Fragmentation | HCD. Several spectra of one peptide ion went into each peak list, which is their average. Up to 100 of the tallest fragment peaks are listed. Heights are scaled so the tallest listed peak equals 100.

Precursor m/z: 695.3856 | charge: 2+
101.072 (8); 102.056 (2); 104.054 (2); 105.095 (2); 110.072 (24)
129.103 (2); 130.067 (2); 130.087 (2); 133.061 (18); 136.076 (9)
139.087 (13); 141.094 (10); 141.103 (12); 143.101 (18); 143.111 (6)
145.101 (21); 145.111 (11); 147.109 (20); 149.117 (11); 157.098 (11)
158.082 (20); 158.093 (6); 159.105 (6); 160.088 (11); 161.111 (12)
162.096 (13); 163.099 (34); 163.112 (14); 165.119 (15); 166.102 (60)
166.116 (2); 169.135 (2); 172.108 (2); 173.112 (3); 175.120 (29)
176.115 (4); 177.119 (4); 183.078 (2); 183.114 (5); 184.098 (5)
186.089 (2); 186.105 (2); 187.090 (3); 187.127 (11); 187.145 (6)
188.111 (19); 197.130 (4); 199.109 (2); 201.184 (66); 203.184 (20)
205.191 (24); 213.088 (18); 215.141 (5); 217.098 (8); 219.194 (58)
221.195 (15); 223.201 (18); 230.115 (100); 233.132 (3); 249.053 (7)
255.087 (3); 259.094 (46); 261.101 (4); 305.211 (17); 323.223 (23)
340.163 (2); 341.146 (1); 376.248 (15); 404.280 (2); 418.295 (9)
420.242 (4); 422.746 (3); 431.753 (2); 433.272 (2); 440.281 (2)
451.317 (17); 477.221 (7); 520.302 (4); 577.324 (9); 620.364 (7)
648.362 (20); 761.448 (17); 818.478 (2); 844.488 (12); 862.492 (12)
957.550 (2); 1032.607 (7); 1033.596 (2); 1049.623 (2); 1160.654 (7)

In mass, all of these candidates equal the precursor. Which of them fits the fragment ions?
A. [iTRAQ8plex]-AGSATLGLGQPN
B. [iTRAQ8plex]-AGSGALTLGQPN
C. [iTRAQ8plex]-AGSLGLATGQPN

Choose B, [iTRAQ8plex]-AGSGALTLGQPN.

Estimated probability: 0.99
Annotated peaks:
101.072,immonium Q
133.061,y1
213.088,y2-17
230.115,y2
305.211,cleaved tag
340.163,y3-18
341.146,y3-17
376.248,b1
433.272,b2
520.302,b3
577.324,b4
620.364,a5
648.362,b5
761.448,b6
844.488,b7-18
862.492,b7
957.550,b8-18
1032.607,b9
1033.596,b9 iso1
1160.654,b10